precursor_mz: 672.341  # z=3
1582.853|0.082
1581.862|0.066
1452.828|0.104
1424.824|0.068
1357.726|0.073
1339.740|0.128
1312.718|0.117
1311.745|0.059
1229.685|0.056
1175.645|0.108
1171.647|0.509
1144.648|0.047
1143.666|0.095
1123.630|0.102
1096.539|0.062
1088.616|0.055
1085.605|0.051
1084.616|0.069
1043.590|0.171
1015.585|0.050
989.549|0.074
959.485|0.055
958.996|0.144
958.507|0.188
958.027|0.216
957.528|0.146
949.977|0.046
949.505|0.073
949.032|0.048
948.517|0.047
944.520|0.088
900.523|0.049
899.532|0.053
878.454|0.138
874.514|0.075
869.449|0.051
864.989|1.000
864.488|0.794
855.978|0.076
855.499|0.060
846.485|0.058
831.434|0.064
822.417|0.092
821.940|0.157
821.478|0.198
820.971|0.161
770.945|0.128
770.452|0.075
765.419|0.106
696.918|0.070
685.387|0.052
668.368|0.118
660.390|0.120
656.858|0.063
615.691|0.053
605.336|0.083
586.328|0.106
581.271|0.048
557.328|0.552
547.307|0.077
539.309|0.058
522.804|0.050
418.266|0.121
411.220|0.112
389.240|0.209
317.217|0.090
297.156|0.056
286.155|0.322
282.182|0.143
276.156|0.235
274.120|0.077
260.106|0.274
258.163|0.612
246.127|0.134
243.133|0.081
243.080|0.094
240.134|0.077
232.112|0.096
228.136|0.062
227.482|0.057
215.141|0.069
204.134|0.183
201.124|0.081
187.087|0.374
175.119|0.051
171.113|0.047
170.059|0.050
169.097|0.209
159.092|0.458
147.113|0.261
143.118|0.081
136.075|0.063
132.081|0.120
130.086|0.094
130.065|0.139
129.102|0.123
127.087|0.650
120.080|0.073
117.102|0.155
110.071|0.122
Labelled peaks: 147.113 = y1 +K; 204.134 = y2 +G; 317.217 = y3 +L; 418.266 = y4 +T; 547.307 = y5 +E; 660.390 = y6 +L; 874.514 = y8 +TL; 989.549 = y9 +D; 1088.616 = y10 +V; 1175.645 = y11 +S; 1312.718 = y12 +H; 656.858 = y12(2+); 878.454 = y16(2+); 260.106 = b2 +VC[+57.0215]; 129.102 = y1-H2O; 130.086 = y1-NH3; 201.124 = y4-NH3(2+); 869.449 = y16-H2O(2+); 232.112 = a2; 110.071 = imm H
Ranked matches:
#1 VC[+57.0215]INSEHSVDTLLETLGK - 0.99
PTMs: carbamidomethylation on C2 | Molecular formula: C85H143N23O31S | Monoisotopic mass: 2014.0041 Da | Share of listed intensity explained: 16% | Cleavages seen: 12 of 17 | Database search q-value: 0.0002 | Source protein: Copper transport protein ATOX1 (ATOX1, Q3T0E0) | Location: 40-57 | Species: Bos taurus

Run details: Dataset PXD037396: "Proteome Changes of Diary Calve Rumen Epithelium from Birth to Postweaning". The material is from Bos taurus. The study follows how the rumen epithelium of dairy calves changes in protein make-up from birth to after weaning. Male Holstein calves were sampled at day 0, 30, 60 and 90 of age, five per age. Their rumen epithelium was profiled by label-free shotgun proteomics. Experimental condition: strain: Holstein; material: rumen epithelium. Enzyme used for proteolysis: trypsin. Fragmentation: HCD; instrument: Q Exactive HF.